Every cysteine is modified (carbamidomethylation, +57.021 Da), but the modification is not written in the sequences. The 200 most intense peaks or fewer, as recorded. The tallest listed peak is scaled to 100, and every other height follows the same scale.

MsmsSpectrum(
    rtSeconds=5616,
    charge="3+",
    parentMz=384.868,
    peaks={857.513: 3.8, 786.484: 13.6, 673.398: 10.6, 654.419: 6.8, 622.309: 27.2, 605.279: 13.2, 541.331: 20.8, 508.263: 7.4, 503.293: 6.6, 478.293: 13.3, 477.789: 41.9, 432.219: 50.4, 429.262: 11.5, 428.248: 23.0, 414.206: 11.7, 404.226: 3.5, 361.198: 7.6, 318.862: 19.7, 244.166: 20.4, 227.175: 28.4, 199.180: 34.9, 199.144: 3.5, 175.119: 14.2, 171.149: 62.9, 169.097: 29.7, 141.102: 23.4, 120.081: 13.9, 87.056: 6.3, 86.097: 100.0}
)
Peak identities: 87.056 is immonium N, 120.081 is immonium F, 175.119 is y1, 361.198 is y2, 404.226 is a4, 414.206 is b4-H2O, 432.219 is b4, 508.263 is y3, 605.279 is y4-NH3, 622.309 is y4
What it could be:
* RTSSVNFWR	confident, 99%
Modified residues: none; Calculated monoisotopic mass: 1151.5836 Da; Intensity explained: 25%; Backbone bonds with an ion: 5 of 8; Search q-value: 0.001; Species: Pseudomonas putida; Measured neutral mass: 1151.582 Da; Residues whose order the peaks leave open: R1-S4

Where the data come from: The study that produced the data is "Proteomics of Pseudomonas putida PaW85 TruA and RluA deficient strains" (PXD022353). The material is from Pseudomonas putida KT2440. Sample details: strain: PaW85 (KT2440 isogenic); material: whole cells; genotype: wild type; medium: M9 glucose + casamino acids; time: mid-log phase. Enzyme: trypsin. MS/MS acquired on LTQ Orbitrap XL.